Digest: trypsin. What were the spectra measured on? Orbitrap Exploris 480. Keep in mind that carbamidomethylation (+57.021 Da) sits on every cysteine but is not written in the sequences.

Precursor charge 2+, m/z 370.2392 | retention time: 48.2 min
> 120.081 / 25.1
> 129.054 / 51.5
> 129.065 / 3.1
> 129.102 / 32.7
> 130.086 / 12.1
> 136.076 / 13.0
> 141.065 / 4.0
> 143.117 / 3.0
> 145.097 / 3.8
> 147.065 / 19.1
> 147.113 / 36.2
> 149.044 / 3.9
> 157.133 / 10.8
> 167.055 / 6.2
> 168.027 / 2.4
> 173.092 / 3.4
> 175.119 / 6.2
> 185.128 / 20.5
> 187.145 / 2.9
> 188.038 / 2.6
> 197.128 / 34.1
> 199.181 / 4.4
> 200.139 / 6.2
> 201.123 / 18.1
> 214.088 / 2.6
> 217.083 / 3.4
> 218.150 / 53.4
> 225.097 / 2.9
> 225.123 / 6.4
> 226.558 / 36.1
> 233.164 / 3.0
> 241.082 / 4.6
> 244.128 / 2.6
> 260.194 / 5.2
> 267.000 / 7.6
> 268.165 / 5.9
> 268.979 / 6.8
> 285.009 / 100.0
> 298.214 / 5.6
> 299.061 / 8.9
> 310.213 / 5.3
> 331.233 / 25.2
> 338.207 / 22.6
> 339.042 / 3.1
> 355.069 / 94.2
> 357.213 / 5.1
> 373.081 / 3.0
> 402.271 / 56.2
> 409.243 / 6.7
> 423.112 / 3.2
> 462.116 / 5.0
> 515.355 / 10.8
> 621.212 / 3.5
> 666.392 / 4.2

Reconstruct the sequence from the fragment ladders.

The neutral mass is 738.464 Da for the 2+ precursor at m/z 370.2392.

y fragments, read from the C-terminus, starting with one water and one proton (19.018):
y1 147.113: +128.095 = K
y2 218.150: +71.037 = A
y3 331.233: +113.083 = L/I
y4 402.271: +71.038 = A
y5 515.355: +113.084 = L/I
Step from the last y ion to MH+: 224.12 = a stretch of undetermined residues

b ladder from the N-terminus, baseline proton = 1.007:
b? 225.123: +224.116 = a stretch of undetermined residues
b? 338.207: +113.084 = L/I
b? 409.243: +71.036 = A
Remainder from the last b ion to MH+ minus water: 312.22 = maybe R + R

Together the steps give [224.116]LALAK, with each open stretch written as its mass. L = Leu or Ile.

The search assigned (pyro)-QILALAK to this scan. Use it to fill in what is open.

224.116 Da is (pyro)-QI, whose residues add up to 224.116.
Total: 738.464 Da calculated, 738.464 Da from the precursor.

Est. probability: 0.99
Annotation: y1-H2O = 129.102, y1-NH3 = 130.086, y1 = 147.113, a2 = 197.128, y2-H2O = 200.139, y2-NH3 = 201.123, y2 = 218.150, b2 = 225.123, internal ILA = 298.214, a3 = 310.213, y3 = 331.233, b3 = 338.207, y4 = 402.271, b4 = 409.243, y5 = 515.355